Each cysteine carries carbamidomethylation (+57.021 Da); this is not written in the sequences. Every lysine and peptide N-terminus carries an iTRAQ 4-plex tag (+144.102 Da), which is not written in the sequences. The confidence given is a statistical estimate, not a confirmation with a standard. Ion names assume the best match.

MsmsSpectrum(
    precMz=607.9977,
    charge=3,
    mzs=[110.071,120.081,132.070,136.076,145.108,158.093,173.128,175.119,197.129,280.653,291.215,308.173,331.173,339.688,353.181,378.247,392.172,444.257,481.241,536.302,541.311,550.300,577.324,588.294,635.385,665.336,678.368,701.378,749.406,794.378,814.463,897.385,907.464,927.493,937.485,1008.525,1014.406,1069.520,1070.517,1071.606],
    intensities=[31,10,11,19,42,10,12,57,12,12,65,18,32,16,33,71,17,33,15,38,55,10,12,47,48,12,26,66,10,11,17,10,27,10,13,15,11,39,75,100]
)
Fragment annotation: 291.22 -> y1 +K | 378.25 -> y2 +S | 541.31 -> y3 +Y | 678.37 -> y4 +H | 339.69 -> y4^2 | 749.41 -> y5 +A | 937.49 -> y7 +ST | 1008.53 -> y8 +A | 392.17 -> b2 +SC | 588.29 -> b4 +PV | 701.38 -> b5 +L | 814.46 -> b6 +I | 331.17 -> y4-NH3^2 | 197.13 -> int PV | 110.07 -> imm H | 136.08 -> imm Y | 145.11 -> tag ion
Best candidate: SCPVLIASTAHYSK
Conf.: 0.99
Competing matches: none
PTMs: only the fixed ones; Molecular formula: C75[13C]6H132N20[15N]2O23S; Precursor error: +0.8 ppm; Share of listed intensity explained: 47%; Bonds covered: 10 of 13; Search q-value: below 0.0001; Species: Mus musculus; Neutral mass: 1820.971 Da; Order not fixed by the main ion series: S1-C2, P3-V4, S8-T9

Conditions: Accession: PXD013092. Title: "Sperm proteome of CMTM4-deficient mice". Source species: Mus musculus. The sample: material: sperm; itraq mix: Cmtm4 knockout and wild type. The protease used was trypsin. Acquisition was done on Q Exactive.